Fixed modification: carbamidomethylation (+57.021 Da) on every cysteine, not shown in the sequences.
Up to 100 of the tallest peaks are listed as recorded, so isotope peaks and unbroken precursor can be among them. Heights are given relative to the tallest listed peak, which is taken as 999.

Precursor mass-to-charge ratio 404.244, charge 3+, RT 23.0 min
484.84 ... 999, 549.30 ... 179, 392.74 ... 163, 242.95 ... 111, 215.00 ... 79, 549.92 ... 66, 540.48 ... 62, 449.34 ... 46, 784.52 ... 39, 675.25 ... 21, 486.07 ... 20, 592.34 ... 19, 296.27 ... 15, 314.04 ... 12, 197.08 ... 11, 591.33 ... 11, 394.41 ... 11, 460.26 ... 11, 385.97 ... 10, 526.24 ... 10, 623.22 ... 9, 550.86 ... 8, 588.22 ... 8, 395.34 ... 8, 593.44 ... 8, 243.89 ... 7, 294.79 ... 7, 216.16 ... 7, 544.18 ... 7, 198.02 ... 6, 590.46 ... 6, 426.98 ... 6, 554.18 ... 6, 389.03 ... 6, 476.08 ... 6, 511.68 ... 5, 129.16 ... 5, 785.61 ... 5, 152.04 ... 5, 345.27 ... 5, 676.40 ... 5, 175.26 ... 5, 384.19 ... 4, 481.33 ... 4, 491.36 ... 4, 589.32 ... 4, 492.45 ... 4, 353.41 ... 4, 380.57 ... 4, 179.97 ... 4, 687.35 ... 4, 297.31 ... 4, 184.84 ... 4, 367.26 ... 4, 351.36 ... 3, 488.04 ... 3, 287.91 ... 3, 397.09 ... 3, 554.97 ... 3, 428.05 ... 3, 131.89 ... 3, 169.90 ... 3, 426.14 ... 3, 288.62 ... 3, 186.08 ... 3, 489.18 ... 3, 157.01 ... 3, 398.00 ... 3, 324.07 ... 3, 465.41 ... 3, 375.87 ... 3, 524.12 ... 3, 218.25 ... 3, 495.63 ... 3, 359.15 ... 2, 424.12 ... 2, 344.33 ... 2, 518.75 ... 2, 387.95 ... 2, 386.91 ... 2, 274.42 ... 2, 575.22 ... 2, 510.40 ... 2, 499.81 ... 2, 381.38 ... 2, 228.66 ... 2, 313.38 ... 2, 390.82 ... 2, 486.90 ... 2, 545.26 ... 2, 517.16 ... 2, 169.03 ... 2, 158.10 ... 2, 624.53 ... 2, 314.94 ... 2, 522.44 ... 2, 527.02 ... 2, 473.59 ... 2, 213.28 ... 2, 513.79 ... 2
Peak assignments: y7+ (784.52) | y7++ (392.74) | y8++ +I (449.34) | y9++ +A (484.84) | y10++ +E (549.30) | b2+ +LE (242.95) | y10-H2O++ (540.48) | a2+ (215.00) | y7+ iso1 (785.61)
Call: LEAIPVKDGLR
Confidence in the match: 0.99
Molecular formula: C54H95N15O16
Matched intensity: 77%
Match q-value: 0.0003
Protein: Glycosyl hydrolase family 98 putative carbohydrate binding module (Amuc_1438, B2UKY7)
Taxon: Akkermansia muciniphila
Precursor neutral mass: 1209.710 Da
Order taken from the database: P5-R11

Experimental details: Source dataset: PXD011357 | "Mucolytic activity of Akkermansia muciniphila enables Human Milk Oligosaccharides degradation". Material from Akkermansia muciniphila ATCC BAA-835 was analysed. The study asks whether Akkermansia muciniphila can grow on human milk and degrade human milk oligosaccharides using its mucin-degrading enzymes. Label-free proteomics compared cells grown in basal medium with purified mucin (15 h) against cells grown with 10% human milk (48 h), with 4 biological replicates each and each gel lane cut into three slices. Cell pellets lysed in SDS/DTT buffer by sonication; 40 µg protein run on a Bis-Tris gel, each lane cut into 3 slices, in-gel trypsin digestion; nLC-MS/MS on LTQ-Orbitrap XL, MaxQuant label-free quantification. Sample details: strain: Muc T (ATCC BAA-835); material: cells; genotype: wild type; medium: basal medium with 0.5% purified mucin; time: 15 h. Enzyme used for proteolysis: trypsin. The experiment used CID for fragmentation. Fragment tolerance: 0.5 m/z.